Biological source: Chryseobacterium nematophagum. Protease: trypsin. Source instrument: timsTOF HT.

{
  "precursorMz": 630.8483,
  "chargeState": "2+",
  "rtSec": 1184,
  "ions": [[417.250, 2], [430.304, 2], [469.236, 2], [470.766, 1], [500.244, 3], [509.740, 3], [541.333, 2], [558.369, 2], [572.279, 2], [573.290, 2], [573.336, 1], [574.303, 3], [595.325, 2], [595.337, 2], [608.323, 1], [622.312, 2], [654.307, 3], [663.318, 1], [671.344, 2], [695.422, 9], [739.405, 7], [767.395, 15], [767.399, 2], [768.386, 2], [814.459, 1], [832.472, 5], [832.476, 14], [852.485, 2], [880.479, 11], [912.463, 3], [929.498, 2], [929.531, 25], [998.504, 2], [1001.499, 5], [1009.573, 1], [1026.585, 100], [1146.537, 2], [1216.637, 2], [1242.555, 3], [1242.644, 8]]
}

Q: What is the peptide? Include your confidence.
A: AYPPHHQGIIK, probability 99%

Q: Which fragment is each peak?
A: y4 (430.304) | y5-NH3 (541.333) | y5 (558.369) | y10 2+ (595.325) | internal-PPHHQG (654.307) | y6 (695.422) | y7 (832.476) | y8 (929.531) | b9 (1001.499) | y9-NH3 (1009.573) | y9 (1026.585)

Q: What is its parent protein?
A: Alpha/beta fold hydrolase (D1632_07800, A0A3M7L9U5), residues 117 to 127 (not unique: other genes encoding it, 1).

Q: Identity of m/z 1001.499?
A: The peak at m/z 1001.499 is assigned to b9, which represents the first 9 residues (AYPPHHQGI), charge 1+.

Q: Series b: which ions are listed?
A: b9.